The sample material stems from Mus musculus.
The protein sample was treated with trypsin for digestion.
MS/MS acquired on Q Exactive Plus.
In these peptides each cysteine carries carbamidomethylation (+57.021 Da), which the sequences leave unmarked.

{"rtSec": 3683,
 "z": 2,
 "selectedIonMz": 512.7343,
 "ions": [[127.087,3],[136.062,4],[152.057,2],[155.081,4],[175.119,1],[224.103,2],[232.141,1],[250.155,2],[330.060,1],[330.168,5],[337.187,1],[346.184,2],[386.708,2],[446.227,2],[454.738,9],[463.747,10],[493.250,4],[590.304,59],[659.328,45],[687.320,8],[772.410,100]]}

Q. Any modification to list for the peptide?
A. Reportable modification: yes; phosphorylation on S4.

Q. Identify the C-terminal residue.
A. That is arginine (R).

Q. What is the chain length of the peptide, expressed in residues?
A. Residue count: 9.

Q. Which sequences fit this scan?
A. GPLS[+79.9663]PFNGR
Reliability: confident, 99%
Alternative assignments: none

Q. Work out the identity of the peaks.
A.
127.087 → a2
155.081 → b2
175.119 → y1
232.141 → y2
250.155 → b3-H2O
330.168 → y6-H3PO4 2+
337.187 → b4-H3PO4
346.184 → y3
386.708 → y7-H3PO4 2+
463.747 → precursor-H3PO4 2+
493.250 → y4
590.304 → y5
659.328 → y6-H3PO4
772.410 → y7-H3PO4

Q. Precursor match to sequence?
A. The calculated m/z comes out at 512.7342, for an error of +0.1 ppm.

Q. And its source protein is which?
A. Pleckstrin homology domain-containing family G member 3 (Plekhg3, Q4VAC9), residues 73 to 81.